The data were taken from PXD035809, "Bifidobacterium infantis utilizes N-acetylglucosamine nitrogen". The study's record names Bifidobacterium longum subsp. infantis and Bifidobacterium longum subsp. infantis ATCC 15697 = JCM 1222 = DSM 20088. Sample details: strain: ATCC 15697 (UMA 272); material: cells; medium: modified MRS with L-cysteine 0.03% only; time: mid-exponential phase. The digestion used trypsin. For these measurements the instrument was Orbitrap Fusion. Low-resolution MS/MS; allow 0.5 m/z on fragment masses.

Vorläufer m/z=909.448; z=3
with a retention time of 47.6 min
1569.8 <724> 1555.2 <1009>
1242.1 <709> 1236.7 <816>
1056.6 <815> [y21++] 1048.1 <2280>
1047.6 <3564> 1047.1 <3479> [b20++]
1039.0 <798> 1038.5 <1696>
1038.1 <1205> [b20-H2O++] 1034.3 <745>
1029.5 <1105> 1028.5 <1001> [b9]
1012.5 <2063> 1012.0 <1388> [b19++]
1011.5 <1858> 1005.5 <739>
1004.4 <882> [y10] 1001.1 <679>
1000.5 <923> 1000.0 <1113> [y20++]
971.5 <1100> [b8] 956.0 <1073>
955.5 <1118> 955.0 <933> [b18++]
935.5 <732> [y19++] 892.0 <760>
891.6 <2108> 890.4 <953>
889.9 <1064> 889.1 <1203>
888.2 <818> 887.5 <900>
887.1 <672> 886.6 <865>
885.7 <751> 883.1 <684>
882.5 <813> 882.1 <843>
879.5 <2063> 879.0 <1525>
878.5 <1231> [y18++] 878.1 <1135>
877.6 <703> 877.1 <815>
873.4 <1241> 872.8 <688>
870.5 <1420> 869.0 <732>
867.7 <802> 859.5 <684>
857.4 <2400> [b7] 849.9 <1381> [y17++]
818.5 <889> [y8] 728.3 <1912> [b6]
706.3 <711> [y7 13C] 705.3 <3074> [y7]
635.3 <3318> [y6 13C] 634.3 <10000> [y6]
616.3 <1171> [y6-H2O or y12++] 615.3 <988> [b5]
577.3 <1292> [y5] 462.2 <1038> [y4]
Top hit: (-17.03)-QFIDQLENGPTGNVLLDALAGDESAR - confident, 99%
Elemental formula: C117H184N32O43 | Bonds covered: 11 of 25 | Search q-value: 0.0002 | Species: Bifidobacterium longum